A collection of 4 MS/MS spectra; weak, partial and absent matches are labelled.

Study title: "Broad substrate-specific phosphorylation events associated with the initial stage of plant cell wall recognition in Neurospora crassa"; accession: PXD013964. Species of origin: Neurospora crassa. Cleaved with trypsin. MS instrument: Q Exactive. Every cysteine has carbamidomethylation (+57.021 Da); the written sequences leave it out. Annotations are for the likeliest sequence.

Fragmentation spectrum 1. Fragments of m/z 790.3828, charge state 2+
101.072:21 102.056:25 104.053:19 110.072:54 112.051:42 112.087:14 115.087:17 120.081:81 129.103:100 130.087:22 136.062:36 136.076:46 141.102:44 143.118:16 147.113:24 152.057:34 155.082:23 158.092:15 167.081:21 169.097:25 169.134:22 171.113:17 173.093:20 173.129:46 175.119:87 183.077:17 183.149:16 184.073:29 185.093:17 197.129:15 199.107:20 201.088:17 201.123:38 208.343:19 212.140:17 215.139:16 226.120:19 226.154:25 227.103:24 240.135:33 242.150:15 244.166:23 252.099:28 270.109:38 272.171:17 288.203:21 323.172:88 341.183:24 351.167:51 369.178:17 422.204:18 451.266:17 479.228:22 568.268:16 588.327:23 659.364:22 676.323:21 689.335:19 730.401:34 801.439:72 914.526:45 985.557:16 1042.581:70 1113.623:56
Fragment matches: y1 = 175.119, y2 = 288.203, y3 = 451.266, y4 = 588.327, y5 = 659.364, y6 = 730.401, y7 = 801.439, y8 = 914.526, y9 = 985.557, y10 = 1042.581, y11 = 1113.623, b2 = 201.088, y1-NH3 = 158.092, b2-H2O = 183.077, b3-H3PO4 = 270.109, b4-H3PO4 = 369.178, b7-H3PO4 = 568.268, a1 = 102.056, a2 = 173.093, internal-GAI = 242.150, Imm-H = 110.072, Imm-R-NH3 = 112.087, Imm-Y = 136.076
Ranking:
  EAS(+79.97)VAGAIAAAHYIR (confidence 99%)
Mods: phosphorylation on S3 | Intensity explained: 39% | Species: Neurospora crassa | Order not fixed by the main ion series: E1-A2, S3-V4

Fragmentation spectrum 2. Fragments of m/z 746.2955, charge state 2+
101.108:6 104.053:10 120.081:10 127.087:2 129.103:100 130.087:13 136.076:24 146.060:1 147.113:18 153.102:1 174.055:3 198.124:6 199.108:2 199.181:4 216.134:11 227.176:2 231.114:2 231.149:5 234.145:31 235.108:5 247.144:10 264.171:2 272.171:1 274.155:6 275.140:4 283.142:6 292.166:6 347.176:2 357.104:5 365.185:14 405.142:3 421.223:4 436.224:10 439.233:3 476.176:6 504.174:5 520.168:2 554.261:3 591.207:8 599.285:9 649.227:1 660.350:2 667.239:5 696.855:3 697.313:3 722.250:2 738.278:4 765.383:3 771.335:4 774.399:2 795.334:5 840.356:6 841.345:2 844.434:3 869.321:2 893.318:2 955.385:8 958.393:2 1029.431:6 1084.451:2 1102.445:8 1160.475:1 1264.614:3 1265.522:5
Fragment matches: y1 = 147.113, y2 = 234.145, y3 = 365.185, y4 = 436.224, y5 = 599.285, y7 = 771.335, b2 = 292.166, b3 = 439.233, b4 = 554.261, y1-H2O = 129.103, y1-NH3 = 130.087, y2-H2O = 216.134, y3-H2O = 347.176, y8-H3PO4 = 840.356, y9-H3PO4 = 955.385, y10-H3PO4 = 1102.445, y11-H3PO4 = 1265.522, b2-H2O = 274.155, b2-NH3 = 275.140, b3-H2O = 421.223, b7-H3PO4 = 795.334, b8-H3PO4 = 958.393, b9-H3PO4 = 1029.431, b10-H3PO4 = 1160.475, a1 = 101.108, a2 = 264.171, p-H3PO4 2+ = 697.313, internal-YA = 235.108, Imm-M = 104.053, Imm-F = 120.081, Imm-Y = 136.076
Ranking:
  KYFDS(+79.97)GDYAMSK (confidence 99%)
Mods: phosphorylation on S5 | Intensity explained: 76% | Species: Neurospora crassa | Order not fixed by the main ion series: K1-Y2, G6-D7

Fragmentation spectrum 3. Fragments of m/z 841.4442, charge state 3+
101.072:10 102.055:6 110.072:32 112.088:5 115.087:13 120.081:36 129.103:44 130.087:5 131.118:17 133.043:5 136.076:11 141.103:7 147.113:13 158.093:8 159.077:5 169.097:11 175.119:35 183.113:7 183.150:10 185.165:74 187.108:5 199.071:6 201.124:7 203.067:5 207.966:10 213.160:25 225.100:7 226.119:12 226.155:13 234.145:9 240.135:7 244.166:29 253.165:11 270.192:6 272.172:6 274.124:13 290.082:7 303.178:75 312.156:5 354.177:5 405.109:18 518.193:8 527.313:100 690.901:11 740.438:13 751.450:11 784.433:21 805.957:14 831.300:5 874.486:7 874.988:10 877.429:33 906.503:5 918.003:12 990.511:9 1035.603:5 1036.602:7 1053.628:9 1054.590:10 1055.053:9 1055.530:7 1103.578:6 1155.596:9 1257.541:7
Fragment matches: y1 = 175.119, y3 = 303.178, y8 = 784.433, y10 2+ = 527.313, y13 2+ = 690.901, y14 2+ = 740.438, y15 2+ = 805.957, y16 2+ = 874.486, y17 2+ = 918.003, b2 = 213.160, y1-NH3 = 158.093, y10-H2O = 1035.603, a2 = 185.165, internal-GT = 159.077, internal-VS-H2O = 169.097, internal-VS = 187.108, internal-SD = 203.067, internal-SH = 225.100, internal-LR = 270.192, Imm-H = 110.072, Imm-R-NH3 = 112.088, y16 2+ isotope = 874.988, y10-H2O isotope = 1036.602
Ranking:
  LVSDGTDSHMVLVDLRPIGVDGAR (confidence 90%)
Mods: none | Intensity explained: 51% | Species: Neurospora crassa | Order not fixed by the main ion series: L1-V2, S3-D7, L12-D14, L15-R16, P17-D21, G22-A23

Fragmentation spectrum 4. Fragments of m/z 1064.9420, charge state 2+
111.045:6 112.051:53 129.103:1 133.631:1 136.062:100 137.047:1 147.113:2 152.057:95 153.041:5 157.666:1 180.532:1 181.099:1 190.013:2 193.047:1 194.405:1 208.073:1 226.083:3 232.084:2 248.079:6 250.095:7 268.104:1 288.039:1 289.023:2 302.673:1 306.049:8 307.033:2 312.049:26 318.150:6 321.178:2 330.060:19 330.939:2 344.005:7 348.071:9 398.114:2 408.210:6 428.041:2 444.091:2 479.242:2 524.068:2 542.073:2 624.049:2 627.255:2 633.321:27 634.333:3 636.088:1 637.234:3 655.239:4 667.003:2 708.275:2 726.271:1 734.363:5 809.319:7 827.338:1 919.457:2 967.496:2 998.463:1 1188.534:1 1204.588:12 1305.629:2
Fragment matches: y1 = 147.113, y3 = 321.178, y4 = 408.210, y5 = 479.242, y7 = 633.321, y8 = 734.363, y10 = 919.457, y13 = 1204.588, y14 = 1305.629, y1-H2O = 129.103, b10-H3PO4 = 655.239, b11-H3PO4 = 726.271, b12-H3PO4 = 827.338
Ranking:
  DGGGGGGS(+79.97)GAATPTSANTPGASSSK (confidence 80%)
  DGGGGGGSGAAT(+79.97)PTSANTPGASSSK (confidence 10%)
The site of the modification is ambiguous.
Species: Neurospora crassa